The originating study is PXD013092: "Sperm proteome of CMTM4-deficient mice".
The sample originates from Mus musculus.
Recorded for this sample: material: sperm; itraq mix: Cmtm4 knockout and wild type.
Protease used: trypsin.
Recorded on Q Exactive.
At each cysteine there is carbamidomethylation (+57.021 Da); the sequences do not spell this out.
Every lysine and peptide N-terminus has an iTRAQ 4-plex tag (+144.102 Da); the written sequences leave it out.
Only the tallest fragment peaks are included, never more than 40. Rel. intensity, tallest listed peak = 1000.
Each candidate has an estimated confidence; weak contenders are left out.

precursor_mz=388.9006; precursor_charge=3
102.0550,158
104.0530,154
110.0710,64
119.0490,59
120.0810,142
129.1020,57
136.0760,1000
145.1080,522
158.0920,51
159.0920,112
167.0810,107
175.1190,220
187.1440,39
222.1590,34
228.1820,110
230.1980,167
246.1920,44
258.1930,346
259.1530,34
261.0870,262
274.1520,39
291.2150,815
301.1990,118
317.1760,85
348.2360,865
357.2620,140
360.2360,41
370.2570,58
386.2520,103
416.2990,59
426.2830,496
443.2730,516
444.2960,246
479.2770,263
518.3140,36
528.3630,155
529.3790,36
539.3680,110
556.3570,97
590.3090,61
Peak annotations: 102.0550 = immonium E | 104.0530 = immonium M | 145.1080 = intact tag | 230.1980 = a1 | 258.1930 = b1 | 291.2150 = y1 | 348.2360 = y2 | 357.2620 = b2 | 416.2990 = a3 | 426.2830 = b3-H2O | 444.2960 = b3 | 479.2770 = y3 | 539.3680 = b4-H2O | 590.3090 = y4-H2O
Possible sequences:
1) LVSLEMGK [0.99]
Molecular formula: C46[13C]6H93N11[15N]2O14S
Calculated mass: 1163.6828 Da
Cleavages seen: 6 of 7
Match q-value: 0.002
Protein: Alpha-aminoadipic semialdehyde dehydrogenase (Aldh7a1, Q9DBF1)
Residues: 131-138
Neutral mass: 1163.680 Da